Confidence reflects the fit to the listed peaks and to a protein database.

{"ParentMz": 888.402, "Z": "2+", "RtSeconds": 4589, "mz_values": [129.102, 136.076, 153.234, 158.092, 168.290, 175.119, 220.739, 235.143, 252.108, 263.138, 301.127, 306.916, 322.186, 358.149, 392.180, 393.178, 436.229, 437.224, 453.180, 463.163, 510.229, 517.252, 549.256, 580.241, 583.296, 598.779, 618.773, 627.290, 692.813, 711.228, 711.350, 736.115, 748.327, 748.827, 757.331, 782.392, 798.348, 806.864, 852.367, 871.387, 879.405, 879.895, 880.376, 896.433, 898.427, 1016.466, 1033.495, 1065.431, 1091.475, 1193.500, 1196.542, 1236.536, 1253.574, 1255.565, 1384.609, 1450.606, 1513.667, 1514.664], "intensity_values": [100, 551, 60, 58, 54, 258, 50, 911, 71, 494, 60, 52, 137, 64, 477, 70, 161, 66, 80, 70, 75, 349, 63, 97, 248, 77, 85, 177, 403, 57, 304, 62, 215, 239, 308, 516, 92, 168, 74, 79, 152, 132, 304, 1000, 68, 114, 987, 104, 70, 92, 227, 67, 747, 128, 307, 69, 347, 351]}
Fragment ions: y1 at 175.119, y2 at 322.186, y3 at 436.229, y4 at 583.296, y5 at 711.350, y6 at 782.392, y7 at 896.433, y8 at 1033.495, y8^2 at 517.252, y9 at 1196.542, y9^2 at 598.779, y10 at 1253.574, y10^2 at 627.290, y11 at 1384.609, y11^2 at 692.813, y12 at 1513.667, y12^2 at 757.331, y13^2 at 806.864, b2 at 263.138, b3 at 392.180, b5 at 580.241, b7 at 880.376, b9 at 1065.431, b10 at 1193.500, y1-NH3 at 158.092, y8-NH3 at 1016.466, y10-NH3 at 1236.536, y10-NH3^2 at 618.773, y12-H2O^2 at 748.327, y12-NH3^2 at 748.827, y13-NH3^2 at 798.348, a2 at 235.143, a7 at 852.367, precursor-H2O^2 at 879.405, precursor-NH3^2 at 879.895, internal HN at 252.108, internal YH at 301.127, internal GYH at 358.149, immonium Y at 136.076, y12 isotope at 1514.664
Likeliest peptide: YVEMGYHNAQFNFR
How sure: very strong, 99%
Modified residues: none; Theoretical neutral mass: 1774.7886 Da; Cleavages seen: 13 of 13; Species: Bacillus atrophaeus; Observed mass: 1774.789 Da

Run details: Sample from Bacillus atrophaeus ATCC 9372. Sample details: strain: ATCC 9372; material: spores; extract: SDS-PAGE single band, trypsin digest. Proteins were proteolysed with trypsin. Which instrument? Q Exactive HF.